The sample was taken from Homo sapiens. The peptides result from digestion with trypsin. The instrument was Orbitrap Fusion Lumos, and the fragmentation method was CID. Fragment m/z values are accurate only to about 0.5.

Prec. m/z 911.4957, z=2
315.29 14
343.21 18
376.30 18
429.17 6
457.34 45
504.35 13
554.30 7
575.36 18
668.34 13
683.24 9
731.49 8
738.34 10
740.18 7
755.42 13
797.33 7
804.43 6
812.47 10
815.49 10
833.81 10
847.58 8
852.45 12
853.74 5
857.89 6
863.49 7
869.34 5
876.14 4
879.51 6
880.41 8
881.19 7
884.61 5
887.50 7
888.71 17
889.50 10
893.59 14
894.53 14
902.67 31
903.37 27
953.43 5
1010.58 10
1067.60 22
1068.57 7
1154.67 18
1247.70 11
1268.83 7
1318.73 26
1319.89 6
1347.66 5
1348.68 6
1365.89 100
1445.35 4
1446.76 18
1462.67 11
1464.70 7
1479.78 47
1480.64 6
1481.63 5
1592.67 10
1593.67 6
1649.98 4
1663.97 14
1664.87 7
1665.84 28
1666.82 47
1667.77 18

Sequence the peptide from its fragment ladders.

The neutral mass of the precursor (m/z 911.4957, 2+) is 1820.977 Da.

The y series is read from the C-terminus and starts from water plus a proton (19.018):
y1 376.30: +357.28 = K(+229.16)
y2 504.35: +128.05 = Q
y3 575.36: +71.01 = A
y? 1010.58: +435.22 = a gap of unknown composition
y? 1067.60: +57.02 = G
y? 1154.67: +87.07 = S
y? 1365.89: +211.22 = a gap that fits N + P (order open)
y? 1479.78: +113.89 = N
From the final y ion to the full peptide (MH+): 342.20 = L/I with the terminal +229.16

Reading from the N-terminal end, the b series starts at a proton (1.007):
b1 343.21: +342.20 = L/I with the terminal +229.16
b2 457.34: +114.13 = N
b3 554.30: +96.96 = P
b4 668.34: +114.04 = N
b5 755.42: +87.08 = S
b6 812.47: +57.05 = G
b? 1247.70: +435.23 = a gap of unknown composition
b? 1318.73: +71.03 = A
b? 1446.76: +128.03 = Q
From the last b ion to the whole peptide (MH+ - H2O): 357.21 = K(+229.16)

Partial sequence: (tmt)-LNPNSG[435.23]AQK(tmt). Mass does not tell L from I, so L stands for either.

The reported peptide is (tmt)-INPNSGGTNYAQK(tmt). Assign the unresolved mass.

Gap 435.23 -> GTNY (435.175)
Peptide mass: 1820.979 Da (calculated).

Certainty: high, 99%
Peak identities:
a1 315.29
b1 343.21
y1 376.30
b2 457.34
y2 504.35
b3 554.30
y3 575.36
b4 668.34
y11++ 683.24
y12-H2O++ 731.49
b5-NH3 or y4 738.34
b5 755.42
b6 812.47
y5 or b7-NH3 852.45
precursor-H2O++ 902.67
y7 1010.58
y8 1067.60
y8 13C 1068.57
y9 1154.67
b10 1247.70
b11 1318.73
b11 13C 1319.89
y11-H2O 1347.66
y11-NH3 1348.68
y11 1365.89
b12 1446.76
y12-NH3 1462.67
y12 1479.78
y12 13C 1480.64